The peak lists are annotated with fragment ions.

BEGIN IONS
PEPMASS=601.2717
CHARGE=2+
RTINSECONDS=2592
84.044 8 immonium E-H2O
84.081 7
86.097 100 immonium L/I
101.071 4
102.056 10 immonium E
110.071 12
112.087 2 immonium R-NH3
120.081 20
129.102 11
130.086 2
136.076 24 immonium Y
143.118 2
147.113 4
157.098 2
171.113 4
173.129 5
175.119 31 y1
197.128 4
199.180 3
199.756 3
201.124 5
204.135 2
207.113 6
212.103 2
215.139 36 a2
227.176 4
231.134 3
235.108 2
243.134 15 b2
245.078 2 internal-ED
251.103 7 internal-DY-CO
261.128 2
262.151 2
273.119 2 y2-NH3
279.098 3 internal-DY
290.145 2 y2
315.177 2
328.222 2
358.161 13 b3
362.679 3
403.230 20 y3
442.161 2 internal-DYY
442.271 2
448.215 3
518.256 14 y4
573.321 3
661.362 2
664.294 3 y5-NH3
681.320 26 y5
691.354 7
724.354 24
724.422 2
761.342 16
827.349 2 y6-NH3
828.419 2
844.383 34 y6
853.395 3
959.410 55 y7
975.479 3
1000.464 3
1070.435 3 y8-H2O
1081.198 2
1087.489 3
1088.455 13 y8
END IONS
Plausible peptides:
#1 LEDYYDIDR (prob. 99%)
Mods: none; Chemical formula: C53H76N12O20; Calculated mass: 1200.5299 Da; Mass error: -0.9 ppm; Cleavages seen: 8 of 8; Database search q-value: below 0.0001; Source protein: Mitochondrial intermembrane space import and assembly protein 40 (G4VA94); Protein positions: 23-31; Organism: Schistosoma mansoni; Measured neutral mass: 1200.529 Da

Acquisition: In terms of species, the sample is from Schistosoma mansoni. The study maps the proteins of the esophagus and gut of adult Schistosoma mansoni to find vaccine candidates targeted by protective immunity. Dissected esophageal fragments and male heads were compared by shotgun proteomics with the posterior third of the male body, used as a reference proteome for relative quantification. Experimental condition: material: esophageal fragment; time: adult, 45 days after mouse infection. For digestion, trypsin was used.